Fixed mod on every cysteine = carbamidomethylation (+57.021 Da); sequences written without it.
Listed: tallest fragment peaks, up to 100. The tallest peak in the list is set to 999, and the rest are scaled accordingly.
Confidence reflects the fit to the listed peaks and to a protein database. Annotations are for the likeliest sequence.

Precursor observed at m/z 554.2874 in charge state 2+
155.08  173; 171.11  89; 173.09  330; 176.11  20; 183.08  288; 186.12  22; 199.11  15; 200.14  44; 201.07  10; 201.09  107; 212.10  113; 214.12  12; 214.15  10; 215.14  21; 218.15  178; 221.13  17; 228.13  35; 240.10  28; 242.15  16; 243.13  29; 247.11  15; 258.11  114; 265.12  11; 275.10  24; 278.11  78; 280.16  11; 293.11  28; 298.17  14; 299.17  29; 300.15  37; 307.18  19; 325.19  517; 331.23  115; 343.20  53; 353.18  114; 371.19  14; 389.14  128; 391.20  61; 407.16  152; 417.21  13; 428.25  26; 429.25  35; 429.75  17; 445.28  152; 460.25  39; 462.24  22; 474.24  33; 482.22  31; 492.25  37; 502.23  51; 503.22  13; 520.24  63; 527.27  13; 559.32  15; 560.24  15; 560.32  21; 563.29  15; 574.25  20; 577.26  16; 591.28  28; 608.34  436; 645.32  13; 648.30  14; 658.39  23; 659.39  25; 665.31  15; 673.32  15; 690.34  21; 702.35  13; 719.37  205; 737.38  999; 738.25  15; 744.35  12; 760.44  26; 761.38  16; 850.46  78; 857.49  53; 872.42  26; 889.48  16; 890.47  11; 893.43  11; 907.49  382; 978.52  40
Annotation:
ion	m/z
y2+ +AK	218.15
y3+ +L	331.23
y4+ +N	445.28
y5+ +Y	608.34
y6+ +E	737.38
y7+ +I	850.46
y8+ +G	907.49
y9+ +A	978.52
b2+ +EA	201.09
b3+ +G	258.11
b4+ +I	371.19
y2-H2O+	200.14
y4-NH3+	428.25
y6-H2O+	719.37
y8-H2O+	889.48
y8-NH3+	890.47
b2-H2O+	183.08
b3-H2O+	240.10
b4-H2O+	353.18
b5-H2O+	482.22
b8-H2O+	872.42
a2+	173.09
a4+	343.20
internal GI	171.11
internal IE-CO	215.14
internal NL	228.13
internal AGI	242.15
internal IE	243.13
internal EY-CO	265.12
internal EY-H2O	275.10
internal YN	278.11
internal EY	293.11
internal NLA	299.17
internal GIE	300.15
internal EYN-H2O	389.14
internal YNL	391.20
internal EYN	407.16
internal YNLA	462.24
internal IEYN	520.24
Leading candidate: EAGIEYNLAK
Estimated confidence: near certain, 99%
Modifications: none; Bonds covered: 8 of 9; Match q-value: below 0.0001; Protein match: Dihydroxy-acid dehydratase (ilvD, O67009); Observed mass: 1106.560 Da

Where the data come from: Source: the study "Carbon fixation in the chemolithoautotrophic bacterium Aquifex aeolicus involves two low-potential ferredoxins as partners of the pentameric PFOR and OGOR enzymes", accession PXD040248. Biological source: Aquifex aeolicus. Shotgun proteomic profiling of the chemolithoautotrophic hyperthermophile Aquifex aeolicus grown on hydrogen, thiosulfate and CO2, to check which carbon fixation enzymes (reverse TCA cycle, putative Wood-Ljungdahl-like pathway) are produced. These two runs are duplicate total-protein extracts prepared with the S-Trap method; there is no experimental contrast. The sample: strain: VF5; material: cells; medium: SME mineral medium with H2/CO2 and thiosulfate; time: late exponential phase; extract: soluble fraction. The protein sample was treated with trypsin for digestion. Mass spectrometer: Q Exactive. Fragmentation method: HCD.